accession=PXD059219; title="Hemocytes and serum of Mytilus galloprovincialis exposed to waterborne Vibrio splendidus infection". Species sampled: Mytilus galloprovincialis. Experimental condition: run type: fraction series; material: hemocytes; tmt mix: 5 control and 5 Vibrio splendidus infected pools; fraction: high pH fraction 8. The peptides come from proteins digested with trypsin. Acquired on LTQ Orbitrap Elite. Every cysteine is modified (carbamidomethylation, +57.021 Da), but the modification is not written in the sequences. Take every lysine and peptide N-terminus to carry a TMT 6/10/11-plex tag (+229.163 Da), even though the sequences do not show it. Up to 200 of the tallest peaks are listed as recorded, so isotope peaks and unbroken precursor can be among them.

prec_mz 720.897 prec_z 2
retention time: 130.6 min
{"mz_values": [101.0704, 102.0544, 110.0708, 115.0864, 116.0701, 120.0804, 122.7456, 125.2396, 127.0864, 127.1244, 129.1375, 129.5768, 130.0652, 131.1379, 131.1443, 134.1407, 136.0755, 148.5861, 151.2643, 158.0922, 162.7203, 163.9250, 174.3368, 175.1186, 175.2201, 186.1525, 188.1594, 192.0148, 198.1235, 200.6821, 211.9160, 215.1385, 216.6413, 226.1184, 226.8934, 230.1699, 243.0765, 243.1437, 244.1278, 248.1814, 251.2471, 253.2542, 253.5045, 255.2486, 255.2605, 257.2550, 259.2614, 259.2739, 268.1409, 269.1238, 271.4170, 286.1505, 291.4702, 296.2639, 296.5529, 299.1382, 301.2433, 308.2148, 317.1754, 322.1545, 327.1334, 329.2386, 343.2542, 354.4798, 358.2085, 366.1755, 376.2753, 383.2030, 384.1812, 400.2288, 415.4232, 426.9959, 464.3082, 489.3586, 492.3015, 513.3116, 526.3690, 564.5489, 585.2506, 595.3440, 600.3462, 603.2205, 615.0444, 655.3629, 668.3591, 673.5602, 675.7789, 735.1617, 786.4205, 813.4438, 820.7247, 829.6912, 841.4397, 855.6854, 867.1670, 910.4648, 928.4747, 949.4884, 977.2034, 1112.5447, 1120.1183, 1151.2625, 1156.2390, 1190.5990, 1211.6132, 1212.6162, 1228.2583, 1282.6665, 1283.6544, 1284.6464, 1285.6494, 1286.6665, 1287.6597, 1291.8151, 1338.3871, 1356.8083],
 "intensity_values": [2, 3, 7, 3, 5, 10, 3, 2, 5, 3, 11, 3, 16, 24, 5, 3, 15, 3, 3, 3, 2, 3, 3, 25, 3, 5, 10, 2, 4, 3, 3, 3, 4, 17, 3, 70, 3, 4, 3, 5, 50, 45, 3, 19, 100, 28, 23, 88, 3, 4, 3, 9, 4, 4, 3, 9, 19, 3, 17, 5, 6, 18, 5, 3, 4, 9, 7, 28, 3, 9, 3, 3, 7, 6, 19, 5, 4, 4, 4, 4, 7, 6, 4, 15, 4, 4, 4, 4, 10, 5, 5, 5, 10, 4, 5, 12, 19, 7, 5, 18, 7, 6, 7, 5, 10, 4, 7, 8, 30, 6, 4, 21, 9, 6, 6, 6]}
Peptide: VYYWSLPQR
Certainty: 99%
Elemental formula: C67[13C]4H102N15[15N]O16; Theoretical neutral mass: 1439.7764 Da; Share of listed intensity explained: 32%; Bond coverage: 7 of 8; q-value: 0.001; Source protein: Heparan sulfate proteoglycan 2 (Perlecan) (MGAL_10B082162, A0A8B6H9R0); Location: 1649-1657; Organism: Mytilus galloprovincialis; Measured neutral mass: 1439.779 Da; Order not shown by the fragments: P7-Q8
Assigned peaks:
175.1186 → y1
400.2288 → y3
513.3116 → y4
600.3462 → y5
786.4205 → y6
949.4884 → y7
1112.5447 → y8
329.2386 → b1
492.3015 → b2
655.3629 → b3
841.4397 → b4
928.4747 → b5
158.0922 → y1-NH3
286.1505 → y2-NH3
383.2030 → y3-NH3
910.4648 → b5-H2O
301.2433 → a1
464.3082 → a2
813.4438 → a4
101.0704 → Q immonium
136.0755 → Y immonium
230.1699 → intact tag
127.1244 → tag reporter
129.1375 → tag reporter
131.1379 → tag reporter
131.1443 → tag reporter